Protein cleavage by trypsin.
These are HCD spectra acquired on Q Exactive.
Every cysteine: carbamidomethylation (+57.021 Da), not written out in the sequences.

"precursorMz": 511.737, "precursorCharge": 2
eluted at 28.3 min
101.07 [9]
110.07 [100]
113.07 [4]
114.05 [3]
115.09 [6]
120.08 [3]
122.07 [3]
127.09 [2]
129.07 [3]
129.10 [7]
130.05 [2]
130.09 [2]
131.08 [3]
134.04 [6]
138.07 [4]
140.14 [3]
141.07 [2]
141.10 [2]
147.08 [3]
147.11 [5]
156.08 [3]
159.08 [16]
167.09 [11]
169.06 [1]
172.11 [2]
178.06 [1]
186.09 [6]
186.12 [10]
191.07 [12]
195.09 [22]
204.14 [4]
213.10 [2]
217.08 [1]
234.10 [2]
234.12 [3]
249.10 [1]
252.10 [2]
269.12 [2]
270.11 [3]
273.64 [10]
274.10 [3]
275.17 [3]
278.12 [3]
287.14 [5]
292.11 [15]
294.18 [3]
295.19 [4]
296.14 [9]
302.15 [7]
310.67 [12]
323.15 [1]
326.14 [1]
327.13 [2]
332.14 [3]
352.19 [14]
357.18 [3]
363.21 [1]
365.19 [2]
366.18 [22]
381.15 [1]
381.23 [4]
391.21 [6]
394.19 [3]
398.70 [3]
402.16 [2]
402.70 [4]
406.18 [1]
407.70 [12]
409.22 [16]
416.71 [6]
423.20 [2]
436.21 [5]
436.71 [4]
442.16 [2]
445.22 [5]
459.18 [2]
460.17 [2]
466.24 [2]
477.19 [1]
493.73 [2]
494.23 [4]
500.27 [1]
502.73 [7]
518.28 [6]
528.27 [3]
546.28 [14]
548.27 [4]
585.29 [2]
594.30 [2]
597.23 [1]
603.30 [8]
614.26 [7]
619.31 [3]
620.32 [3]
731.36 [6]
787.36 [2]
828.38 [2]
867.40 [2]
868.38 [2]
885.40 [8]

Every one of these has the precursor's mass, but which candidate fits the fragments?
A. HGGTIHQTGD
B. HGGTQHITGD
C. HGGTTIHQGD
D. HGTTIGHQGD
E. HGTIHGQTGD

The answer is E, HGTIHGQTGD. Count of matched b and y ions: 13 for A, 10 for B, 7 for C, 8 for D and 18 for E.

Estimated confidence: almost certain
Marked peaks:
101.07 → imm(Q)
110.07 → imm(H)
131.08 → internal-GT-CO
134.04 → y(1)
141.07 → internal-GT-H2O
159.08 → internal-GT
167.09 → a(2)
186.09 → internal-GQ
191.07 → y(2)
195.09 → b(2)
269.12 → internal-GQT-H2O
273.64 → b(5)^2
274.10 → y(3)-H2O
278.12 → b(3)-H2O
287.14 → internal-GQT
292.11 → y(3)
296.14 → b(3)
302.15 → b(6)^2
323.15 → internal-HGQ
357.18 → b(7)-H2O^2
366.18 → b(7)^2
381.23 → a(4)
391.21 → b(4)-H2O
402.16 → y(4)-H2O
406.18 → y(8)-NH3^2
407.70 → b(8)-H2O^2
409.22 → b(4)
416.71 → b(8)^2
436.21 → b(9)-H2O^2
436.71 → b(9)-NH3^2
445.22 → b(9)^2
459.18 → y(5)-H2O
460.17 → y(5)-NH3
477.19 → y(5)
502.73 → prec-H2O^2
518.28 → a(5)
528.27 → b(5)-H2O
546.28 → b(5)
585.29 → b(6)-H2O
603.30 → b(6)
614.26 → y(6)
731.36 → b(7)
828.38 → y(8)
867.40 → y(9)-H2O
868.38 → y(9)-NH3
885.40 → y(9)